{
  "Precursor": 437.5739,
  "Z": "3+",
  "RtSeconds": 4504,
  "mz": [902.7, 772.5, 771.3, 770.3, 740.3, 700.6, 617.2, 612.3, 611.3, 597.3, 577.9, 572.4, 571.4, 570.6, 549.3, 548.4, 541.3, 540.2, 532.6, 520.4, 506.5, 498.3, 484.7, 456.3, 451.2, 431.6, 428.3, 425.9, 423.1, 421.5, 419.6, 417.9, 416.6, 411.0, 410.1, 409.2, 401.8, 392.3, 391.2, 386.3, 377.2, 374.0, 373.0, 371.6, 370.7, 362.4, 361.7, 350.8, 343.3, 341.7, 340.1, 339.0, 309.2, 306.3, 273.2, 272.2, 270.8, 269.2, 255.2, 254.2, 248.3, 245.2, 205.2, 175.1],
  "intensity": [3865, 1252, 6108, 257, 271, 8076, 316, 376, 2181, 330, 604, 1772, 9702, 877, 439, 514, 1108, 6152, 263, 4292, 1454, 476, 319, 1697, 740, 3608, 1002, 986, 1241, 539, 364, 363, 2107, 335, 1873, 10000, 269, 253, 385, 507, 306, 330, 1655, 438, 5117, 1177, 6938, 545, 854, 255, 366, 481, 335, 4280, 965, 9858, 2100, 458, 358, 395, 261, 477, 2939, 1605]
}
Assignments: 175.1 [y1]; 272.2 [y2]; 409.2 [y3]; 205.2 [y3(2+)]; 540.2 [y4]; 270.8 [y4(2+)]; 611.3 [y5]; 306.3 [y5(2+)]; 740.3 [y6]; 370.7 [y6(2+)]; 484.7 [y8(2+)]; 343.3 [b1]; 456.3 [b2]; 571.4 [b3]; 350.8 [b4(2+)]; 771.3 [b5]; 386.3 [b5(2+)]; 520.4 [b7(2+)]; 254.2 [y2-18]; 391.2 [y3-18]; 341.7 [b4-18(2+)]; 377.2 [b5-18(2+)]; 428.3 [a2 or y7(2+)]; 431.6 [precursor-18(3+)]; 410.1 [y3 iso1]; 541.3 [y4 iso1]; 572.4 [b3 iso1]; 612.3 [y5 iso1]; 772.5 [b5 iso1]
Hits:
1. [TMT6plex]-LLDEAMHPR (confidence 0.99)
Modified residues: a TMT 6/10/11-plex tag on the N-terminus
Molecular formula: C54[13C]4H96N15[15N]O16S
Precursor mass error: -1.3 ppm
Share of listed intensity explained: 68%
Order taken from the database: none

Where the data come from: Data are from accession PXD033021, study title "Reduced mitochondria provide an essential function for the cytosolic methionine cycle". The sample comes from Paratrimastix pyriformis. Experimental condition: material: cells; tmt channels: differential centrifugation subcellular fractions (LOPIT). The proteins underwent trypsin digestion. Run on Orbitrap Fusion, fragmented with CID. Fragment m/z values are accurate only to about 0.5.